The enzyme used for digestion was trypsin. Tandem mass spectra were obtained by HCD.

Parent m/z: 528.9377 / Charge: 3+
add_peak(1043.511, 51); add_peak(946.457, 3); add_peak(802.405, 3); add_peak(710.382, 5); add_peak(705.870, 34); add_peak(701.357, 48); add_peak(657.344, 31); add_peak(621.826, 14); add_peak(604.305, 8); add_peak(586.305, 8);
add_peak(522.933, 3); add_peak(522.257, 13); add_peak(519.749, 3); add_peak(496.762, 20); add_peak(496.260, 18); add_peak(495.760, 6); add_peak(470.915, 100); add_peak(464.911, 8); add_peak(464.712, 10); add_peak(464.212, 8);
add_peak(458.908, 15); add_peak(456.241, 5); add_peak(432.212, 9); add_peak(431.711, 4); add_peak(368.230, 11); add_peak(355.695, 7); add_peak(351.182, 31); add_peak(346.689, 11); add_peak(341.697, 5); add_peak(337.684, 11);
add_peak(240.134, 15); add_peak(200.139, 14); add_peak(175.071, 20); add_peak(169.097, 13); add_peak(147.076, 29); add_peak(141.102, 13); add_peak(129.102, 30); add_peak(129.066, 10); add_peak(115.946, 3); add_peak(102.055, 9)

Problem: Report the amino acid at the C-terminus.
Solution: It is alanine (A).

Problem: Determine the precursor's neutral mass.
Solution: Neutral mass = 3 × (m/z − 1.00728) = 1583.791 Da.

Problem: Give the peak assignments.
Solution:
ion	m/z
y6	604.305
y7	701.357
y7++	351.182
y8	802.405
y10	946.457
y11	1043.511
y11++	522.257
y12++	586.305
y13++	621.826
y14++	657.344
y15++	705.870
y15+++	470.915
b2	175.071
a2	147.076
precursor-H2O+++	522.933
PA-CO internal	141.102
PA internal	169.097
AK internal	200.139
PAA internal	240.134
PAAK internal	368.230

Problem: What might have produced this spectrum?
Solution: SSPAAKPGSTPSRPSSA
Estimated confidence: high